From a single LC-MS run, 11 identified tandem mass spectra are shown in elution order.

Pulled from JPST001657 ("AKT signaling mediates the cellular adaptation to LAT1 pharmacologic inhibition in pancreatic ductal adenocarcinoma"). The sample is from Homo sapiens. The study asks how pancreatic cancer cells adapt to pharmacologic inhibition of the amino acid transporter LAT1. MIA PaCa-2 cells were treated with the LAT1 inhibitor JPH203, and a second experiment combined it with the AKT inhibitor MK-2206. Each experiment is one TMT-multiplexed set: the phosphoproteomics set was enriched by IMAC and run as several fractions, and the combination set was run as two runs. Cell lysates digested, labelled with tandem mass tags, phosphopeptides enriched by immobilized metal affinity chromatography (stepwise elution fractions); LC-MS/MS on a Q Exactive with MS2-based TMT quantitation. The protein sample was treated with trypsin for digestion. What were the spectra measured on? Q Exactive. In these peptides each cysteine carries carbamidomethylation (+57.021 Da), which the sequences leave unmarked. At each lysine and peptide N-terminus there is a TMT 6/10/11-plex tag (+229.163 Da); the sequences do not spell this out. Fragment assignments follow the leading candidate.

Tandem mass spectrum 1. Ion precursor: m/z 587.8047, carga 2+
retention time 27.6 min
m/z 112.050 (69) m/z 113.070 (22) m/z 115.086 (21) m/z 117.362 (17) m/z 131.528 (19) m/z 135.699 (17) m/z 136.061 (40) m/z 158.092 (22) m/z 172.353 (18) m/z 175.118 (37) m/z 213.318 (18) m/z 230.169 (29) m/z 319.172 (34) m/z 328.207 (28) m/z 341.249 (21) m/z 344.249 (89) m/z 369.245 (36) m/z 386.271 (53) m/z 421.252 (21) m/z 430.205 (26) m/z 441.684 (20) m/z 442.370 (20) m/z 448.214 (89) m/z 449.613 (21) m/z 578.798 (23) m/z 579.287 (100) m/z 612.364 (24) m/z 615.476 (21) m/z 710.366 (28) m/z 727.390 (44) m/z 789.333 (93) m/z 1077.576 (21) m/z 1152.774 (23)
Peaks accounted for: y1 +R 175.118 | y3 +SG 319.172 | y4 +E 448.214 | y7 +PED 789.333 | b1 +R 386.271 | b3 +PE 612.364 | b4 +D 727.390 | y1-NH3 158.092 | y4-H2O 430.205 | b4-NH3 710.366 | precursor-H2O^2 578.798 | precursor-NH3^2 579.287 | tag ion 230.169
Candidate peptides:
1. RPEDESGR (confident)
Modified residues: only the fixed ones; Elemental formula: C44[13C]4H80N15[15N]O18; Calculated mass: 1173.5941 Da; Error: +0.6 ppm; Bonds covered: 5 of 7; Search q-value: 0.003; Stretches of unproven order: P2-E3, S6-G7

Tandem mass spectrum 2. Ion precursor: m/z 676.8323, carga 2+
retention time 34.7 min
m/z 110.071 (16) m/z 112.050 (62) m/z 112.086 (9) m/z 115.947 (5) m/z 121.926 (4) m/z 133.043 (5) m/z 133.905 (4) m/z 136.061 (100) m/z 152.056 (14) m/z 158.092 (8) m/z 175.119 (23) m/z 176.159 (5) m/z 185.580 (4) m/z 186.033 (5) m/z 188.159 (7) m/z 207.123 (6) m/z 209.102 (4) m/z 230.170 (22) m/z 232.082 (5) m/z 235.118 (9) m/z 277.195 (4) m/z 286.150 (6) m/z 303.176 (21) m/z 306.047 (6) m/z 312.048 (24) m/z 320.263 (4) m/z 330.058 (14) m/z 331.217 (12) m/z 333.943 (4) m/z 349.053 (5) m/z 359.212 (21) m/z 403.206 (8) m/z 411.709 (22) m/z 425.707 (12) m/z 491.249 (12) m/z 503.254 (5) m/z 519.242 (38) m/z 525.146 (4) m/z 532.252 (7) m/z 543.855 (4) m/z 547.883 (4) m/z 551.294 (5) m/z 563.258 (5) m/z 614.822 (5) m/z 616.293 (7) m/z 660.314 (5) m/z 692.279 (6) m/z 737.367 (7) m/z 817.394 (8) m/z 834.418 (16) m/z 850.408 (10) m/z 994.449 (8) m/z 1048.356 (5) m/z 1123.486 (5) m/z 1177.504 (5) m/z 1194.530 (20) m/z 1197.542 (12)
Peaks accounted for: y1 +R 175.119 | y2 +Q 303.176 | y4 +AE 503.254 | y6 +PH 737.367 | y7 +P 834.418 | y8 +C 994.449 | b1 +E 359.212 | b2 +C 519.242 | b3 +P 616.293 | b5 +PH 850.408 | b5^2 425.707 | y1-NH3 158.092 | y2-NH3 286.150 | y7-NH3 817.394 | a1 331.217 | a2 491.249 | int PPHA 403.206 | int PPHAE 532.252 | int PHAEQ 563.258 | immonium H 110.071 | immonium R-NH3 112.086 | immonium C(cam) 133.043 | tag ion 230.170
Candidate peptides:
1. ECPPHAEQR (confident)
Modified residues: only the fixed ones; Elemental formula: C53[13C]4H90N17[15N]O18S; Calculated mass: 1351.6506 Da; Error: -0.4 ppm; Bonds covered: 6 of 8; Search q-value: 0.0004; Stretches of unproven order: P4-H5, A6-E7

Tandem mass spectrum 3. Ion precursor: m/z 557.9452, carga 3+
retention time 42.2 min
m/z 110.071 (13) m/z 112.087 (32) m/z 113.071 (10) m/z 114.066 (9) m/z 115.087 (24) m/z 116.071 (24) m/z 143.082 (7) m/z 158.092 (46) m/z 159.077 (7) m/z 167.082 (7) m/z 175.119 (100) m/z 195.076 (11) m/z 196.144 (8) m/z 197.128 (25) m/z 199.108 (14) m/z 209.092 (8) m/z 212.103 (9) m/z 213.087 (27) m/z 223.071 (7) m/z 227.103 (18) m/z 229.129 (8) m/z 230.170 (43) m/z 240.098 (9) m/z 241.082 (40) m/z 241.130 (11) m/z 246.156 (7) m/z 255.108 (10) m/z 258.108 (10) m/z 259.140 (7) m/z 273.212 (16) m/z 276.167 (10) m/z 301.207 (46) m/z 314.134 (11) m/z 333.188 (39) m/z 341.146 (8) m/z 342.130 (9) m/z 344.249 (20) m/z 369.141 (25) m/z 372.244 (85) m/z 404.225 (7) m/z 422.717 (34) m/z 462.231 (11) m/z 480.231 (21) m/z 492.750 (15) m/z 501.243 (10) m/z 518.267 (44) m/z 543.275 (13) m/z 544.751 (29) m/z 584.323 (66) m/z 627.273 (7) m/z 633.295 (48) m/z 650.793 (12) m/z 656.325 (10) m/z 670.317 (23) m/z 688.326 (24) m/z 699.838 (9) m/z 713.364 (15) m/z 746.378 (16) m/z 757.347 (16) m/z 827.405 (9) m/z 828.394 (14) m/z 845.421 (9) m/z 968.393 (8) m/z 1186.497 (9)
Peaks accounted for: y1 +R 175.119 | y2 +A 246.156 | y3 +S 333.188 | y4 +E 462.231 | y6 +EP 688.326 | y7^2 +R 422.717 | y8^2 +D 480.231 | y9^2 +E 544.751 | y11^2 +PD 650.793 | b1 +A 301.207 | b2 +A 372.244 | b4 +PD 584.323 | b5 +E 713.364 | b6 +D 828.394 | b7^2 +R 492.750 | b10^2 +EPE 670.317 | y1-NH3 158.092 | y2-NH3 229.129 | y7-NH3 827.405 | y10-NH3 1186.497 | a1 273.212 | a2 344.249 | int SA 159.077 | int EP-CO 199.108 | int EP-H2O 209.092 | int PD 213.087 | int EP 227.103 | int PES 314.134 | int PDE 342.130 | immonium R-NH3 112.087 | tag ion 230.170
Candidate peptides:
1. AAPDEDREPESAR (confident)
Modified residues: only the fixed ones; Elemental formula: C65[13C]4H111N20[15N]O27; Calculated mass: 1670.8063 Da; Error: +4.5 ppm; Bonds covered: 10 of 12; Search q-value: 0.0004; Stretches of unproven order: P3-D4, E8-P9

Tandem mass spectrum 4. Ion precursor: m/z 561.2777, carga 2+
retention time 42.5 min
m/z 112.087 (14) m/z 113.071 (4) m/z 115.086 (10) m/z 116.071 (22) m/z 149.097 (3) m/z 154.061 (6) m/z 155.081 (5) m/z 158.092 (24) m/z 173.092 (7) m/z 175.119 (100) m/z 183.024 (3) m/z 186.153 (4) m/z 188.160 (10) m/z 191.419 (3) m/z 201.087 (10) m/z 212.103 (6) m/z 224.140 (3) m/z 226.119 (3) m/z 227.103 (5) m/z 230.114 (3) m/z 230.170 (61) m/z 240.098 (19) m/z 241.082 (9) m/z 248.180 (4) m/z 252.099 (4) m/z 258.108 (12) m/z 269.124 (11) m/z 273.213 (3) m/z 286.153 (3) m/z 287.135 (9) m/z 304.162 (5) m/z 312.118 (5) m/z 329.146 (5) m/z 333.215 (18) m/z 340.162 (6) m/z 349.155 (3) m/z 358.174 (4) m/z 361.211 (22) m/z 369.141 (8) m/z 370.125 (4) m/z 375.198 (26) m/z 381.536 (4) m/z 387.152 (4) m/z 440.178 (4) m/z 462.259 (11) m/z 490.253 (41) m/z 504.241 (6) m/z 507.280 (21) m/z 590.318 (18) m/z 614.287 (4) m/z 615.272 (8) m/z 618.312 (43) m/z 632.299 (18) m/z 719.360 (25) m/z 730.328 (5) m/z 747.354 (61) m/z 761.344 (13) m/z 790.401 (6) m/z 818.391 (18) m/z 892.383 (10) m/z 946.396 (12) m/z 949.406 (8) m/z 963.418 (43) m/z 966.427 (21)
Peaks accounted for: y1 +R 175.119 | y2 +E 304.162 | y3 +A 375.198 | y4 +E 504.241 | y5 +Q 632.299 | y6 +E 761.344 | b1 +M 361.211 | b2 +E 490.253 | b3 +Q 618.312 | b4 +E 747.354 | b5 +A 818.391 | y1-NH3 158.092 | y2-H2O 286.153 | y2-NH3 287.135 | y3-NH3 358.174 | y5-H2O 614.287 | y5-NH3 615.272 | b4-NH3 730.328 | a1 333.215 | a2 462.259 | a3 590.318 | a4 719.360 | a5 790.401 | int EA-CO 173.092 | int EA 201.087 | int EQ-CO 230.114 | int EQ-H2O 240.098 | int EQ 258.108 | int QEA 329.146 | int EQE-H2O 369.141 | int EQE 387.152 | immonium R-NH3 112.087 | tag ion 230.170
Candidate peptides:
1. MEQEAER (confident)
Modified residues: only the fixed ones; Elemental formula: C42[13C]4H77N12[15N]O17S; Calculated mass: 1120.5386 Da; Error: +2.0 ppm; Bonds covered: 6 of 6; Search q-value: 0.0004; Stretches of unproven order: none

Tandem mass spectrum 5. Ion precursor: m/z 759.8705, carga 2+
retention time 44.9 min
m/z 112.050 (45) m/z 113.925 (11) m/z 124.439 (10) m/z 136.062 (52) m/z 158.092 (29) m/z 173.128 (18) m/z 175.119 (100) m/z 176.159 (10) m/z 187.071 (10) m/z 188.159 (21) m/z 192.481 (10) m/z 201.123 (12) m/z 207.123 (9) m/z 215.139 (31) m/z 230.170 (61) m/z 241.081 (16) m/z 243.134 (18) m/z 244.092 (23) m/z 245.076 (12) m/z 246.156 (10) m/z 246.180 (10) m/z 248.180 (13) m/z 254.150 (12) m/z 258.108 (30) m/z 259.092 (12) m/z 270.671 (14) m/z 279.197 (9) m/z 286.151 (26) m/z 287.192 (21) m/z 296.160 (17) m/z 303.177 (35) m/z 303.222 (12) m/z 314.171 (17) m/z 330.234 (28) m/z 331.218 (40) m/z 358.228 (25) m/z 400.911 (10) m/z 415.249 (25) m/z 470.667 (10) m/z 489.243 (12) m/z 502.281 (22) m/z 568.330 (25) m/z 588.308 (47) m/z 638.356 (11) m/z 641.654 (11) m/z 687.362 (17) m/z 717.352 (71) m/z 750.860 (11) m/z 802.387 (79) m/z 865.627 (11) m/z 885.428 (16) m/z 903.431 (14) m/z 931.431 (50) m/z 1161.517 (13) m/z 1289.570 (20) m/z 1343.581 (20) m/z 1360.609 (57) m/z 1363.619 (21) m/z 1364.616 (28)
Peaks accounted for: y1 +R 175.119 | y2 +A 246.156 | y3 +G 303.177 | y5 +GE 489.243 | y6 +V 588.308 | y7 +E 717.352 | y13 1161.517 | b1 +G 287.192 | b2 +A 358.228 | b3 +G 415.249 | b4 +S 502.281 | b7 +GGA 687.362 | b8 +D 802.387 | b9 +E 931.431 | y1-NH3 158.092 | y3-NH3 286.151 | a2 330.234 | a9 903.431 | precursor-H2O^2 750.860 | int AD 187.071 | int GAD 244.092 | int DE 245.076 | int EGA 258.108 | tag ion 230.170
Candidate peptides:
1. GAGSGGADEVGEGAR (confident)
Modified residues: only the fixed ones; Elemental formula: C57[13C]4H100N19[15N]O25; Calculated mass: 1517.7273 Da; Error: -0.6 ppm; Bonds covered: 11 of 14; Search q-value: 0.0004; Stretches of unproven order: G5-A7, G11-E12

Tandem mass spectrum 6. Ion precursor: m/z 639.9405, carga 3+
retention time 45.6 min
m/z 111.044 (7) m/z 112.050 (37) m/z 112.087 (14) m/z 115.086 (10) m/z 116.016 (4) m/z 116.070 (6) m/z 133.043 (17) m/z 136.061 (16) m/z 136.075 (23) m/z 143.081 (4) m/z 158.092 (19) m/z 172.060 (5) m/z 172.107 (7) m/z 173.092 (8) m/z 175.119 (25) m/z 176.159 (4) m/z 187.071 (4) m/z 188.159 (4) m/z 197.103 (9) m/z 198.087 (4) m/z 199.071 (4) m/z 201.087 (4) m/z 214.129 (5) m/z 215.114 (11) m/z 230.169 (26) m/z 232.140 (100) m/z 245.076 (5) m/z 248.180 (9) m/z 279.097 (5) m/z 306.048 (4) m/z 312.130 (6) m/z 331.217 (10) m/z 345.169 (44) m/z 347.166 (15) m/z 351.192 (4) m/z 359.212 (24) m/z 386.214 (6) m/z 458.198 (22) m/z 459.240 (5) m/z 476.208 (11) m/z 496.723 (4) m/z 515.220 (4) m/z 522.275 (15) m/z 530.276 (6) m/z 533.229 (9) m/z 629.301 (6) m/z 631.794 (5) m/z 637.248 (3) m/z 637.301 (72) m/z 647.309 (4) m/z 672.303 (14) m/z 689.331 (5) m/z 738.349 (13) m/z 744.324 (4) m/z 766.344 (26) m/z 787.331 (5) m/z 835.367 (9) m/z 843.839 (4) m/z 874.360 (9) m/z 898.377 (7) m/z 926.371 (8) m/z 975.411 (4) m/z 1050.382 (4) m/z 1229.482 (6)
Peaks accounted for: y1 +R 175.119 | y2 +G 232.140 | y3 +D 347.166 | y4 +E 476.208 | y6 +GR 689.331 | y6^2 345.169 | y9^2 +TSD 496.723 | b1 +E 359.212 | b2 +Y 522.275 | b3 +D 637.301 | b4 +E 766.344 | b5 +C 926.371 | b8 +TSD 1229.482 | b12^2 843.839 | y1-NH3 158.092 | y2-H2O 214.129 | y2-NH3 215.114 | y4-H2O 458.198 | y6-NH3 672.303 | y7-NH3 787.331 | y8-NH3 874.360 | y9-NH3 975.411 | a1 331.217 | a4 738.349 | a5 898.377 | int DE 245.076 | int YD 279.097 | immonium R-NH3 112.087 | immonium C(cam) 133.043 | immonium Y 136.075 | tag ion 230.169
Candidate peptides:
1. EYDECTSDGREDGR (confident)
Modified residues: only the fixed ones; Elemental formula: C72[13C]4H117N22[15N]O33S; Calculated mass: 1916.8009 Da; Error: -0.7 ppm; Bonds covered: 10 of 13; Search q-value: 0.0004; Stretches of unproven order: T6-D8, G9-R10

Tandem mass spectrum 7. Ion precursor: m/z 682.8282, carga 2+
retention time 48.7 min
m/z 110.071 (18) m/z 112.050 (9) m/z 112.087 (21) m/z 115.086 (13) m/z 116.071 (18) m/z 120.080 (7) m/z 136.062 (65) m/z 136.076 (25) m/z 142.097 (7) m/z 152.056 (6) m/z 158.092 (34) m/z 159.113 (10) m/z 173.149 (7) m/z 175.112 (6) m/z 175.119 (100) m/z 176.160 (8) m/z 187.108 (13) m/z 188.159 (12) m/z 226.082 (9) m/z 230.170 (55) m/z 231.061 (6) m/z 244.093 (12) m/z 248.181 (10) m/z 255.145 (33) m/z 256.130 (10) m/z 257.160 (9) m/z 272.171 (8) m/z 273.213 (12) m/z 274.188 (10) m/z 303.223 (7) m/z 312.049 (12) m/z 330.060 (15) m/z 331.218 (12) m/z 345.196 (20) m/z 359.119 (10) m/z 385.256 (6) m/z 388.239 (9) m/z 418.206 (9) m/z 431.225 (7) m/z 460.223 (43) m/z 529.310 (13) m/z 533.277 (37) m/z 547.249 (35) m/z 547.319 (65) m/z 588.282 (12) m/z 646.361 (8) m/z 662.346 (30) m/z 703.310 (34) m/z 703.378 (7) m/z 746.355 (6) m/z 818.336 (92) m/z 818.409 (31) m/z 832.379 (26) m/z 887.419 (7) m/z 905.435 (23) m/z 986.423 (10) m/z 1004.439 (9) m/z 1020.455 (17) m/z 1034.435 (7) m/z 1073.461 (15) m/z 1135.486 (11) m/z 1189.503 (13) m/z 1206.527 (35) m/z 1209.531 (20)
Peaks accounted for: y1 +R 175.119 | y2 +V 274.188 | y5 +VSS 547.319 | y6 +D 662.346 | y8 +QD 905.435 | y9 +D 1020.455 | b1 +D 345.196 | b2 +D 460.223 | b3 +Q 588.282 | b4 +D 703.310 | b5 +D 818.336 | b7 +VS 1004.439 | y1-NH3 158.092 | y2-NH3 257.160 | y4-NH3 431.225 | y5-H2O 529.310 | y8-H2O 887.419 | b7-H2O 986.423 | b8-H2O 1073.461 | int VS-CO 159.113 | int VS 187.108 | int DD 231.061 | int DQ 244.093 | int DQD 359.119 | immonium R-NH3 112.087 | tag ion 230.170
Candidate peptides:
1. DDQDDVSSVR (confident)
Modified residues: only the fixed ones; Elemental formula: C51[13C]4H90N15[15N]O24; Calculated mass: 1363.6418 Da; Error: +0.0 ppm; Bonds covered: 8 of 9; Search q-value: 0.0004; Stretches of unproven order: V6-S7

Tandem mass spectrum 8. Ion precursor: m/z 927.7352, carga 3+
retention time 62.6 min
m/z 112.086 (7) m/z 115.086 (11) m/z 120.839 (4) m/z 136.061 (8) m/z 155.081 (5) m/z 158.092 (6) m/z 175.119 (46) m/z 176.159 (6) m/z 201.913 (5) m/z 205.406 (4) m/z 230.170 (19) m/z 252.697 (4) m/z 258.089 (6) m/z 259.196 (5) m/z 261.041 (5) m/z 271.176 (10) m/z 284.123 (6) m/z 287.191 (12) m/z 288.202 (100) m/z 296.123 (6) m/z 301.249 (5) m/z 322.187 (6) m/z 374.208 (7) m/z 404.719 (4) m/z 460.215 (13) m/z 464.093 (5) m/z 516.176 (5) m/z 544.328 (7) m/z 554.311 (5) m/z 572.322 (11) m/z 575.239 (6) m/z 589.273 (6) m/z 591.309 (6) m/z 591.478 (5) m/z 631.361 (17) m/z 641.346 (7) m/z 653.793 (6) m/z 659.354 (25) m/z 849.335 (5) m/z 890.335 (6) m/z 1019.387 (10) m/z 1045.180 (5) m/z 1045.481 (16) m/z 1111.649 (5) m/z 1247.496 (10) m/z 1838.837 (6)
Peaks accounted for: y1 +R 175.119 | y2 +L 288.202 | y5 +TSD 591.309 | y6^2 +R 374.208 | y10^2 589.273 | y11^2 +E 653.793 | b1 +G 287.191 | b4 +PTS 572.322 | b5 +S 659.354 | b8 +PCE 1045.481 | b21^2 1247.496 | y1-NH3 158.092 | y2-NH3 271.176 | b4-H2O 554.311 | b5-H2O 641.346 | a1 259.196 | a4 544.328 | a5 631.361 | int PC 258.089 | int DRTS 460.215 | int PCEE 516.176 | immonium R-NH3 112.086 | tag ion 230.170
Candidate peptides:
1. GPTSSPCEEEGDEGEEDRTSDLR (fairly confident)
Modified residues: only the fixed ones; Elemental formula: C106[13C]4H174N31[15N]O50S; Calculated mass: 2780.1882 Da; Error: -1.6 ppm; Bonds covered: 10 of 22; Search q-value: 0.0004; Stretches of unproven order: P2-S4, P6-E8, E9-D12, G14-D17, T19-D21

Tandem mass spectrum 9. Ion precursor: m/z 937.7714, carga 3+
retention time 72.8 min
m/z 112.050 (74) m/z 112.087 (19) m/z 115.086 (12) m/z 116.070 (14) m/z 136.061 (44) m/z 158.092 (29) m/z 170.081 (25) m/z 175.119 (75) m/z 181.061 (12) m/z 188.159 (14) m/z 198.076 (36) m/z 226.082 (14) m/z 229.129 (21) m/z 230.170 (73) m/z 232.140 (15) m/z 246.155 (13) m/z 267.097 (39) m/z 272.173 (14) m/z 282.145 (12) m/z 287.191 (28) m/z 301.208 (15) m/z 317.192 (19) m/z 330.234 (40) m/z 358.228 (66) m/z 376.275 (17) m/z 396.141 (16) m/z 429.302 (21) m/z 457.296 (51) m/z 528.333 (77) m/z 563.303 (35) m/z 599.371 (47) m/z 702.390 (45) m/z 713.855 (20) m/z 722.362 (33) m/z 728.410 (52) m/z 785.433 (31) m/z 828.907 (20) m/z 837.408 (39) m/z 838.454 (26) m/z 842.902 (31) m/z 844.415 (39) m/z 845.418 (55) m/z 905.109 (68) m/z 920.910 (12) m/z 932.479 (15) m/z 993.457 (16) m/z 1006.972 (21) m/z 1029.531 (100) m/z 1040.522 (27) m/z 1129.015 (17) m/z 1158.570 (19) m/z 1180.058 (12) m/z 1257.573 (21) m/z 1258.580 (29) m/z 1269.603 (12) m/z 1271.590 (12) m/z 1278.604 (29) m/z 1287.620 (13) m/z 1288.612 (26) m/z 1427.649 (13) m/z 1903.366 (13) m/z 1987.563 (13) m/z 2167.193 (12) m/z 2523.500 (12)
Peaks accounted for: y1 +R 175.119 | y2 +A 246.155 | y3 +A 317.192 | y7 702.390 | y9 +TE 932.479 | y10 +P 1029.531 | y11 +E 1158.570 | y12 +E 1287.620 | y13^2 +R 722.362 | y15^2 +TE 837.408 | b1 +G 287.191 | b2 +A 358.228 | b3 +V 457.296 | b4 +A 528.333 | b5 +A 599.371 | b6 +E 728.410 | b7 +G 785.433 | y1-NH3 158.092 | y2-NH3 229.129 | y12-H2O 1269.603 | y19-H3PO4^2 993.457 | y22-H3PO4^2 1129.015 | b8-H2O 838.454 | b10-H3PO4 1040.522 | b13-H3PO4^2 713.855 | b15-H3PO4^2 842.902 | a2 330.234 | a3 429.302 | precursor-H3PO4^3 905.109 | immonium R-NH3 112.087 | tag ion 230.170
Candidate peptides:
1. GAVAAEGAS[Phospho]DTEREEPTESQGLAAR (confident)
Modified residues: phosphorylation on S9; Elemental formula: C108[13C]4H185N33[15N]O48P; Calculated mass: 2810.2923 Da; Error: +0.0 ppm; Bonds covered: 17 of 24; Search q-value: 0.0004; Stretches of unproven order: A8-D10, T11-E12, T17-E18, S19-L22

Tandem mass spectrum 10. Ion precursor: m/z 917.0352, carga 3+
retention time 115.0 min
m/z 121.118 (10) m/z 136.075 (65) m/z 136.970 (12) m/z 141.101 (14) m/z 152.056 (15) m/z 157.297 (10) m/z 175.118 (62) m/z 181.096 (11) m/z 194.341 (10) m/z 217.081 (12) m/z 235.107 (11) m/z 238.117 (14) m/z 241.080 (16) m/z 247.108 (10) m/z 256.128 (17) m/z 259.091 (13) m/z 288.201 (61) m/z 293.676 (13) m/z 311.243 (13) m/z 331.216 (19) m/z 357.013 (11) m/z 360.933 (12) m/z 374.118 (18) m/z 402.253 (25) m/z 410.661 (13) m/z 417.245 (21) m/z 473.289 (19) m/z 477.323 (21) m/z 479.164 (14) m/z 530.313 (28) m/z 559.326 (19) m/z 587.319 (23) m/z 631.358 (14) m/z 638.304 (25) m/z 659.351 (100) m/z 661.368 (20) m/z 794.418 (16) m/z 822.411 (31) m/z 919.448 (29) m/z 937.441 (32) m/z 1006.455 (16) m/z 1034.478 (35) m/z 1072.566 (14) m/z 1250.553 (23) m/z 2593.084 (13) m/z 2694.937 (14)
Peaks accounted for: y1 +R 175.118 | y2 +I 288.201 | y3 +E 417.245 | y5 +ML 661.368 | y7 +EE 919.448 | y8 +D 1034.478 | y10 +SE 1250.553 | b1 +T 331.216 | b2 +A 402.253 | b3 +A 473.289 | b4 +G 530.313 | b5 +E 659.351 | b6 +Y 822.411 | b7 +D 937.441 | b8-H3PO4 1006.455 | a5 631.358 | a6 794.418 | int ES 217.081 | int EE-H2O 241.080 | int EE 259.091 | int EDE 374.118 | immonium Y 136.075
Candidate peptides:
1. TAAGEYDS[Phospho]VS[Phospho]ESEDEEMLEIR (fairly confident)
Modified residues: phosphorylation on S8 and phosphorylation on S10; Elemental formula: C104[13C]4H172N25[15N]O51P2S; Calculated mass: 2748.0965 Da; Error: -4.6 ppm; Bonds covered: 14 of 20; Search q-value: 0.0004; Stretches of unproven order: S8-E11, S12-E13, M17-L18

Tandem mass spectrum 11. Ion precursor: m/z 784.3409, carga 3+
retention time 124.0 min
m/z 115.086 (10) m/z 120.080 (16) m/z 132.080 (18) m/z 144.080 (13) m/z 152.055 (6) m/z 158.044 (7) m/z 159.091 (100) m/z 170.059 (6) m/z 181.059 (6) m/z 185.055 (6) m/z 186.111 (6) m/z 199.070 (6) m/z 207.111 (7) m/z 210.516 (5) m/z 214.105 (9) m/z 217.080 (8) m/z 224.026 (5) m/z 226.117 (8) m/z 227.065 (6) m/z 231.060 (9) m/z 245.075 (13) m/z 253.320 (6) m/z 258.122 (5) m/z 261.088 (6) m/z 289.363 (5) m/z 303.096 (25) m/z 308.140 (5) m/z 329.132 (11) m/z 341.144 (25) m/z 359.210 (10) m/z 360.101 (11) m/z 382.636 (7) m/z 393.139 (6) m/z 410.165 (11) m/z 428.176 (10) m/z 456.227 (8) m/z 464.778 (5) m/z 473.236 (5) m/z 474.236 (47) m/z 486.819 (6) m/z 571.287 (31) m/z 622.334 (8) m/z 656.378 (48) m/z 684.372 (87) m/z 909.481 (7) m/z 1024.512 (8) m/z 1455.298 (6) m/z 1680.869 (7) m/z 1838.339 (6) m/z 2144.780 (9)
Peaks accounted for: b1 +E 359.210 | b2 +D 474.236 | b3 +P 571.287 | b4 +L 684.372 | b6 +PQ 909.481 | b7 +D 1024.512 | b2-H2O 456.227 | a4 656.378 | int DE-CO 217.080 | int PQ 226.117 | int DE-H2O 227.065 | int DE 245.075 | int PQD 341.144 | int DED 360.101 | int PQDS 428.176 | immonium F 120.080 | immonium W 159.091
Candidate peptides:
1. EDPLPQDSFEGVDEDEWD (fairly confident)
Modified residues: only the fixed ones; Elemental formula: C99[13C]4H144N21[15N]O41; Calculated mass: 2349.9964 Da; Error: +1.9 ppm; Bonds covered: 6 of 17; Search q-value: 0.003; Stretches of unproven order: P5-Q6, S8-D18